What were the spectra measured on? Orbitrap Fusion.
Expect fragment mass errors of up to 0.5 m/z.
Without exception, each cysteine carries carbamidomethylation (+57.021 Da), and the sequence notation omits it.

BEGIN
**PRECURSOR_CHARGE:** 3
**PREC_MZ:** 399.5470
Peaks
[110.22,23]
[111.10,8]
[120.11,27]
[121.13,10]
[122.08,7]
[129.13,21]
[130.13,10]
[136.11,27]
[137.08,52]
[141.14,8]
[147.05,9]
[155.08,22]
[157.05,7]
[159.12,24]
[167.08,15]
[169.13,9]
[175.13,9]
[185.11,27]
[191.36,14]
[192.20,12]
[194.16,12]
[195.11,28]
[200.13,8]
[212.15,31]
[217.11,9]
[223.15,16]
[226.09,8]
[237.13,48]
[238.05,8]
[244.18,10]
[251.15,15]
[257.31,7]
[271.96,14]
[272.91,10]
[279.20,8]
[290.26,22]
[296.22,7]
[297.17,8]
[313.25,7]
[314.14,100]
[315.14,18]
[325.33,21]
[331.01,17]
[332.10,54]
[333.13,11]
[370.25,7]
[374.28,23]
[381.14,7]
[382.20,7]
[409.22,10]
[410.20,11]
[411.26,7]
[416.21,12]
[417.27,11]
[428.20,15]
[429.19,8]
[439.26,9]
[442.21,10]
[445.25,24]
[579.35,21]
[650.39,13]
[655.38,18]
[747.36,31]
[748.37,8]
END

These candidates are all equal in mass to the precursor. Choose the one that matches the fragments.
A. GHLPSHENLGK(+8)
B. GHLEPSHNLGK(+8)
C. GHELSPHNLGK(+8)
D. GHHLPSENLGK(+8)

(D)
For the b and y ions, the match counts are 7 for A, 8 for B, 6 for C and 11 for D.

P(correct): 0.99
Ion assignments: 314.14 is b3-H2O | 332.10 is b3 | 137.08 is y1-H2O | 212.15 is y2 | 195.11 is b2 | 445.25 is b4 | 110.22 is immonium H | 155.08 is y1 | 325.33 is y3 | 655.38 is y6 | 223.15 is b4 2+ | 194.16 is y2-H2O | 439.26 is y4